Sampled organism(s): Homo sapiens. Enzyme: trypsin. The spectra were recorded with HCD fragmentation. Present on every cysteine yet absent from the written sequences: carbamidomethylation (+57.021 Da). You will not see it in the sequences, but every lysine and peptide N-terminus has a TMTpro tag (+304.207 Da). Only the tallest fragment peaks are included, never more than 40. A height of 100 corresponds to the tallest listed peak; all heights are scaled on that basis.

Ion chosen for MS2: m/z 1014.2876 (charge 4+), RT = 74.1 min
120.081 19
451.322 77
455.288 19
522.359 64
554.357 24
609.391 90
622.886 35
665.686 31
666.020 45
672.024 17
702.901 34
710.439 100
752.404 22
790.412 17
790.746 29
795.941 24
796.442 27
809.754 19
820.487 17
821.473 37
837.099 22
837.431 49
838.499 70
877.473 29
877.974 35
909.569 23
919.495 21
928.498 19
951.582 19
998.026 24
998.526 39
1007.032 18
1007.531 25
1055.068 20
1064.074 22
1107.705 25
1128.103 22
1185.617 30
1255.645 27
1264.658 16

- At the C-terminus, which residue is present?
  Lysine, written K.

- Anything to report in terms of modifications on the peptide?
  No, nothing to report.

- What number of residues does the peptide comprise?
  28 amino acid residues.

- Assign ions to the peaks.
  y1 = 451.322; y2 = 522.359; y3 = 609.391; y4 = 710.439; y5 = 838.499; y6 = 951.582; b3 = 909.569; b3^2 = 455.288; b5 = 1107.705; b5^2 = 554.357; b6^2 = 622.886; b7^2 = 702.901; b8^2 = 795.941; b9^2 = 877.473; b12^2 = 1007.032; b15^3 = 790.412; y5-18 = 820.487; y5-17 = 821.473; b12-18^2 = 998.026; b12-17^2 = 998.526; b13-17^2 = 1055.068; b17-17^2 = 1255.645; imm(F) = 120.081; b15^3+i = 790.746; b8^2+i = 796.442; b9^2+i = 877.974; b12^2+i = 1007.531

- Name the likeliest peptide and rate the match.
  KGDVVHCWYTGTLQDGTVFDTNIQTSAK (confident)

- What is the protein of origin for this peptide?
  Peptidyl-prolyl cis-trans isomerase FKBP3 (FKBP3, Q00688), residues 127 to 154.

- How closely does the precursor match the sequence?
  theoretical_mz=1014.2845; error=+3.1 ppm.

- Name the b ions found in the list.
  b3, b5, b6, b7, b8, b9, b12 and b15.